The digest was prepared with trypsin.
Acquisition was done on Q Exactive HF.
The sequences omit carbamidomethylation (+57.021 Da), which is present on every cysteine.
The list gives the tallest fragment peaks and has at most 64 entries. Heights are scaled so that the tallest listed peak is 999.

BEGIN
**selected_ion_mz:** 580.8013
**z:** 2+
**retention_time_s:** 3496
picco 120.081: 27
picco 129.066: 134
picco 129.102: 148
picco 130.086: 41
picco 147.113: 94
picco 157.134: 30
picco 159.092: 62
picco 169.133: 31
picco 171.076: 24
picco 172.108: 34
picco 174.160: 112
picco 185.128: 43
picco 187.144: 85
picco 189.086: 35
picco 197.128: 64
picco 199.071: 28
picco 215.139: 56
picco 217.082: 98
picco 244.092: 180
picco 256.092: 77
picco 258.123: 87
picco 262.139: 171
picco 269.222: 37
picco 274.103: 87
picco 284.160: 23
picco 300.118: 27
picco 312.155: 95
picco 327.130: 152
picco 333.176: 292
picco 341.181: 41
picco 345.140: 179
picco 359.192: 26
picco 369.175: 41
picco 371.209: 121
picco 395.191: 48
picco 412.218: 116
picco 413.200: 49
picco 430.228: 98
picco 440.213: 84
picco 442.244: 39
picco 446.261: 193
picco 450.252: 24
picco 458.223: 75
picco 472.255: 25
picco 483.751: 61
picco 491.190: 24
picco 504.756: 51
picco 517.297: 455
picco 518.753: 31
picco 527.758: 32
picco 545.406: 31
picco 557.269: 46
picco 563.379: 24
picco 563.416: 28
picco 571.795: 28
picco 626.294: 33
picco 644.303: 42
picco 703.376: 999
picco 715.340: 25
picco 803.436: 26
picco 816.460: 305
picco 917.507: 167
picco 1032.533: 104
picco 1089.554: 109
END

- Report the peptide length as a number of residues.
  11 residues long.

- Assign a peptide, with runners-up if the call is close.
  AGDTLWALADK
P(correct): 99%

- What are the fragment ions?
  147.11 y1, 262.14 y2, 333.18 y3, 446.26 y4, 517.30 y5, 703.38 y6, 816.46 y7, 917.51 y8, 1032.53 y9, 1089.55 y10, 129.07 b2, 244.09 b3, 345.14 b4, 458.22 b5, 644.30 b6, 715.34 b7, 129.10 y1-H2O, 130.09 y1-NH3, 450.25 y8-H2O++, 327.13 b4-H2O, 440.21 b5-H2O, 626.29 b6-H2O, 430.23 a5, 571.80 prec-H2O++, 157.13 int. AL-CO, 185.13 int. AL, 187.14 int. TL-CO, 189.09 int. DT-CO, 197.13 int. TL-H2O, 199.07 int. DT-H2O, 215.14 int. TL, 217.08 int. DT, 256.09 int. GDT-H2O, 258.12 int. WA, 274.10 int. GDT, 371.21 int. LWA, 442.24 int. WALA, 472.26 int. TLWA, 159.09 imm W

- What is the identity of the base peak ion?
  m/z 703.376 corresponds to y6, i.e. the last 6 residues (WALADK), charge 1+.